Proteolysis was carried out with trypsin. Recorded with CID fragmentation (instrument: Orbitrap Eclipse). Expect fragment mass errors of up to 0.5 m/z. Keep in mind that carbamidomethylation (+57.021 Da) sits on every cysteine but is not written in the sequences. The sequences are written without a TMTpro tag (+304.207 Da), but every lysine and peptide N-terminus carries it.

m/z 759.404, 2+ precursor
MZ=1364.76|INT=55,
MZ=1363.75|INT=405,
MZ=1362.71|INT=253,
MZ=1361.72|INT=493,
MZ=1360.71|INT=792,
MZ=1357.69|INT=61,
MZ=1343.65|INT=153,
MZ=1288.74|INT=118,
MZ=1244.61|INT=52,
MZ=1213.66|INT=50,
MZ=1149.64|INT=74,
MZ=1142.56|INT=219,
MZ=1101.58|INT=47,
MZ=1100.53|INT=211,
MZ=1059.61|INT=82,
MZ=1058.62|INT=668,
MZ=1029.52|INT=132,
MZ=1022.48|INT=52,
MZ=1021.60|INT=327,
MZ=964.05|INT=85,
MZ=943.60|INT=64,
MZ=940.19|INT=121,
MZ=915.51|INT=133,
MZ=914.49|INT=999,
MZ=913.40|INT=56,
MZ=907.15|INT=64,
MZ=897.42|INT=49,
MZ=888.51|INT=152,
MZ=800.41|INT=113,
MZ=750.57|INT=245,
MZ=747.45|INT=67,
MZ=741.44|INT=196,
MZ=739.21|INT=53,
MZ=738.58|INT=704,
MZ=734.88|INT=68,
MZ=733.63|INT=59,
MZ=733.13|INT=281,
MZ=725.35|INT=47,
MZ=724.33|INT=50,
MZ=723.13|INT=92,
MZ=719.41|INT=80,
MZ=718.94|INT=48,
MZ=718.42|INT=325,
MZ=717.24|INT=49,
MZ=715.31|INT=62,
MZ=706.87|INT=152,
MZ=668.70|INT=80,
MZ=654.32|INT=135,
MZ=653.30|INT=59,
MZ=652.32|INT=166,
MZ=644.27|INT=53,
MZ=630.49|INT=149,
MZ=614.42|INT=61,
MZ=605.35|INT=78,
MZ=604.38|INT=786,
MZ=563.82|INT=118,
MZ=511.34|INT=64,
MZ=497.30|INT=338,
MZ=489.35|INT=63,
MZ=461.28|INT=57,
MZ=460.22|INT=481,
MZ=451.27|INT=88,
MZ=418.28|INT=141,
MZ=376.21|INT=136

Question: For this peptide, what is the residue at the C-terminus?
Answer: Arginine (R).

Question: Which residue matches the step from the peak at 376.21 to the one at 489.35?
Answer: Between the peaks lies a gap of 113.14, matching leucine or isoleucine (L/I), for which the residue mass is 113.08.

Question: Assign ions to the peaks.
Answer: 914.49: y7, 604.38: b3, 1058.62: b7, 460.22: y3, 718.42: b4, 750.57: precursor-H2O++, 1142.56: y9, 1343.65: b9, 376.21: b1, 915.51: y7 iso1, 1029.52: y8, 800.41: y6, 1059.61: b7 iso1, 605.35: b3 iso1, 943.60: b6, 489.35: b2, 1244.61: b8, 897.42: y7-NH3

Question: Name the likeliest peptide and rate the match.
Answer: ALDNPQDWVR [very strong]

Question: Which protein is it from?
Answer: TIR domain-containing protein (KY5_1256, A0A291Q477), residues 81 to 90.

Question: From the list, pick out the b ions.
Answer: b1, b2, b3, b4, b6, b7, b8 and b9.